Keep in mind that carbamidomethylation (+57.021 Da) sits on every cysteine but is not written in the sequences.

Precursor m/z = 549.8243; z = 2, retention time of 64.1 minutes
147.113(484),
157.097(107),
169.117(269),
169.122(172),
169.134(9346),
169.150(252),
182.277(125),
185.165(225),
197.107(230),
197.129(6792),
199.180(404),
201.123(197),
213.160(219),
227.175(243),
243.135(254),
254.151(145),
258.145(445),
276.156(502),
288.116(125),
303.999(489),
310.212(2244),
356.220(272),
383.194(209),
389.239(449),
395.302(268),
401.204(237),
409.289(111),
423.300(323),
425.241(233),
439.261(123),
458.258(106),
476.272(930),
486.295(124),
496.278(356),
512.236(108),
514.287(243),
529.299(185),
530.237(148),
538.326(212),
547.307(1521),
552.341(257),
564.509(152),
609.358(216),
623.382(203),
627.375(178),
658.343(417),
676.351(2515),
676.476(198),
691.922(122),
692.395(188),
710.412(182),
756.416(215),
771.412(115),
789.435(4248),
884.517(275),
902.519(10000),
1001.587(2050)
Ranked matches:
#1 PVLLEASLEK: 0.99
Modifications: none | Precursor mass error: +0.7 ppm | Intensity explained: 90% | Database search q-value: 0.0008 | Protein: Arrestin 3a, retinal (X-arrestin) isoform X1 (arr3a, A0AC58GJK7) | Neutral mass: 1097.634 Da | Residues whose order the peaks leave open: none
Identified fragments: 147.113 (y1 +K); 276.156 (y2 +E); 389.239 (y3 +L); 476.272 (y4 +S); 547.307 (y5 +A); 676.351 (y6 +E); 789.435 (y7 +L); 902.519 (y8 +L); 1001.587 (y9 +V); 197.129 (b2 +PV); 310.212 (b3 +L); 423.300 (b4 +L); 552.341 (b5 +E); 623.382 (b6 +A); 710.412 (b7 +S); 258.145 (y2-H2O); 458.258 (y4-H2O); 529.299 (y5-H2O); 658.343 (y6-H2O); 884.517 (y8-H2O); 692.395 (b7-H2O); 169.134 (a2); 395.302 (a4); 185.165 (int. VL-CO); 199.180 (int. LL-CO); 201.123 (int. SL); 213.160 (int. VL); 227.175 (int. LL); 243.135 (int. LE); 356.220 (int. LLE); 401.204 (int. LEAS)

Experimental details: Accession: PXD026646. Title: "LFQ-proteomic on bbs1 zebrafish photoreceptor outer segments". Sampled organism(s): Danio rerio. The sample: material: photoreceptor outer segments (retina); genotype: wild type sibling; time: adult, 5 months; extract: sucrose gradient enriched outer segments. The protease used was trypsin. MS instrument: Q Exactive HF | fragmentation: HCD.